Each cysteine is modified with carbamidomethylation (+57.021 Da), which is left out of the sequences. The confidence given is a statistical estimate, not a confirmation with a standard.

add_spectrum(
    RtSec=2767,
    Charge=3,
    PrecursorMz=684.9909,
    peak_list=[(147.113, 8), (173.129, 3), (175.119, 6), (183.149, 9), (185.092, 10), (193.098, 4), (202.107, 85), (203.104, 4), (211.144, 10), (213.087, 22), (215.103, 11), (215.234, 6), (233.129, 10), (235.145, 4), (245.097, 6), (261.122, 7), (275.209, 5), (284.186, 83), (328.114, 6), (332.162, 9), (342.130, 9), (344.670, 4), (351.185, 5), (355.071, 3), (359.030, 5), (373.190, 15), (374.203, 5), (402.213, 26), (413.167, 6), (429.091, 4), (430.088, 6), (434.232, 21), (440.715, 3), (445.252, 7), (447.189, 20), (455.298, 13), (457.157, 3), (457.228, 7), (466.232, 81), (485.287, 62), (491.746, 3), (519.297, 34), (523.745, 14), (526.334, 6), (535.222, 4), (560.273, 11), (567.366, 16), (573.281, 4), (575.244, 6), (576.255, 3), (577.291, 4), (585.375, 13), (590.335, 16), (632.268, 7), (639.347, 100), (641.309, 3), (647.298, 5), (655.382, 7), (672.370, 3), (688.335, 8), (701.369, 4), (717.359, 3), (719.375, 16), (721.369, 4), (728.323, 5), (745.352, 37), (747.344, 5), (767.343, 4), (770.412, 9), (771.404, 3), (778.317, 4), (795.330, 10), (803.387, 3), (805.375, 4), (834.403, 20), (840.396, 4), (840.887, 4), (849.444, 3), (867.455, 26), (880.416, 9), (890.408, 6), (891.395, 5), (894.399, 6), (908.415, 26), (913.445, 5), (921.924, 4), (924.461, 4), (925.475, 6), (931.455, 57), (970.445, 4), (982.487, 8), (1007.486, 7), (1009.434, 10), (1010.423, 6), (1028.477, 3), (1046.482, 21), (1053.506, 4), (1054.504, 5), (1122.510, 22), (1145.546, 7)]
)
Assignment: LPYADQGYVDPDEAPM[Oxidation]KK (99%)
Chemical formula: C91H137N21O31S
Theoretical neutral mass: 2051.9510 Da
Cleavages seen: 15 of 17
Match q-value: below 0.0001
Source protein: Uncharacterized protein (Esi_0228_0036, D7FS75)
Residues: 170-187
Measured neutral mass: 2051.951 Da
Order taken from the database: A4-D5, P15-M16
Assignments: 147.11 (y1) | 183.15 (a2) | 211.14 (b2) | 275.21 (y2) | 328.11 (DPD internal) | 332.16 (PYA internal) | 342.13 (PDE internal) | 351.19 (y6-H2O++) | 373.19 (PM[Oxidation]K internal) | 374.20 (b3) | 413.17 (PDEA internal) | 434.23 (y8-CH4SO++) | 447.19 (PYAD internal) | 455.30 (y4-CH4SO) | 457.16 (DPDE internal) | 457.23 (y8-H2O++) | 466.23 (y8++) | 491.75 (y9-CH4SO++) | 519.30 (y4) | 523.75 (y9++) | 526.33 (y5-CH4SO) | 560.27 (b5) | 573.28 (y10++) | 575.24 (PYADQ internal) | 590.34 (y5) | 632.27 (PYADQG internal) | 647.30 (y17+++) | 655.38 (y6-CH4SO) | 688.34 (b6) | 701.37 (y6-H2O) | 717.36 (a7) | 719.38 (y6) | 728.32 (b7-NH3) | 745.35 (b7) | 747.34 (y13++) | 834.40 (y7) | 867.46 (y8-CH4SO) | 880.42 (a8) | 890.41 (b8-H2O) | 891.40 (b8-NH3) | 908.42 (b8) | 913.45 (y8-H2O) | 921.92 (y16++) | 931.46 (y8) | 970.45 (y17++) | 982.49 (y9-CH4SO) | 1007.49 (b9) | 1028.48 (y9-H2O) | 1046.48 (y9) | 1122.51 (b10) | 1145.55 (y10)

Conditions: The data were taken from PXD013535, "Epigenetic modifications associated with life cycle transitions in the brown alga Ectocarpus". Organism of origin: Ectocarpus siliculosus. Sample conditions: strain: Ec32; material: histones from isolated nuclei; extract: acid-extracted histones, SDS-PAGE gel band, protease digest. Enzyme: trypsin. Acquisition details: instrument Q Exactive HF-X, fragmentation HCD.